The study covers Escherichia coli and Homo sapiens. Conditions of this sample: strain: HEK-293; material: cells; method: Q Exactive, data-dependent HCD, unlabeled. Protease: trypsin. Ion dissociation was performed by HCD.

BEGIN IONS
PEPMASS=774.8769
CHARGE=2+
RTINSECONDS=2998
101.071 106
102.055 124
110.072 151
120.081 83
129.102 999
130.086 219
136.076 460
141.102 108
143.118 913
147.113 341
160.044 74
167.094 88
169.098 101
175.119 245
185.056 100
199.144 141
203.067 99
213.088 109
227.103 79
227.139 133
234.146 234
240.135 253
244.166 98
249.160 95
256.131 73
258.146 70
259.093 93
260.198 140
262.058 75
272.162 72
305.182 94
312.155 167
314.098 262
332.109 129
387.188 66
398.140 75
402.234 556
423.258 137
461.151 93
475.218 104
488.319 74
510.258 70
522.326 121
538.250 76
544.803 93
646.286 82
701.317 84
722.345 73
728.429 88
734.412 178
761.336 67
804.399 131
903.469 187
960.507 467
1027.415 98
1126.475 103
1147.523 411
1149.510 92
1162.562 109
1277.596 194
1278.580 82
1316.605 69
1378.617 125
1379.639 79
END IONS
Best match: [Carbamidomethyl]-LTDC[Carbamidomethyl]VVMRDPASK, probability 70%
Explained peaks: [(129.102, "y1-H2O"), (130.086, "y1-NH3"), (143.118, "a1"), (147.113, "y1"), (234.146, "y2"), (244.166, "a2"), (256.131, "internal PAS"), (272.162, "b2"), (305.182, "y3"), (387.188, "b3"), (402.234, "y4"), (646.286, "b5"), (804.399, "y7"), (903.469, "y8"), (1147.523, "b9"), (1162.562, "y10"), (1277.596, "y11")]